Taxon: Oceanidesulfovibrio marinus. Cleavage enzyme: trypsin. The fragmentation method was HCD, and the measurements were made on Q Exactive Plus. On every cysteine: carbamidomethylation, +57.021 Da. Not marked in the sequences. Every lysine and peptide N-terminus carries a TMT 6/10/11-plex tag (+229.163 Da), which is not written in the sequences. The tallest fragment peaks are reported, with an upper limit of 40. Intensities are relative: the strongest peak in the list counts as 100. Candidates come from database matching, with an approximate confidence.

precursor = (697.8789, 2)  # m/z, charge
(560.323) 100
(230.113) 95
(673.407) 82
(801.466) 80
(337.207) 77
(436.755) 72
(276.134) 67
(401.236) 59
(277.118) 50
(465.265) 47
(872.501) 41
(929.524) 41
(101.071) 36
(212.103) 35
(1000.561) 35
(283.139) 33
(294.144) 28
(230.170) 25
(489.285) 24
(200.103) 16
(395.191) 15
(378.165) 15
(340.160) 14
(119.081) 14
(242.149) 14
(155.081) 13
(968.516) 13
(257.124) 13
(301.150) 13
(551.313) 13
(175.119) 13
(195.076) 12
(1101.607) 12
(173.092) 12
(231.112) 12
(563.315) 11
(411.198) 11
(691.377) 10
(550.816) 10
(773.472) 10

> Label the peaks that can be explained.
y2 = 294.144, y3 = 395.191, b3 = 489.285, b4 = 560.323, b5 = 673.407, b6 = 801.466, b7 = 872.501, b8 = 929.524, b9 = 1000.561, b10 = 1101.607, y2-H2O = 276.134, y2-NH3 = 277.118, y3-NH3 = 378.165, a6 = 773.472, internal TA-H2O = 155.081, internal TA = 173.092, internal QA = 200.103, internal TQ-H2O = 212.103, internal TQ = 230.113, internal LQ = 242.149, internal QAG = 257.124, internal ATQ-H2O = 283.139, internal ATQ = 301.150, imm. Q = 101.071, cleaved tag = 230.170

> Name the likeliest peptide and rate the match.
STAALQAGATQF
Probability: 0.99

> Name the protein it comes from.
Tetratricopeptide repeat protein (E8L03_19970, A0ABX6NLR1), residues 93 to 104 (shared; other genes: 1).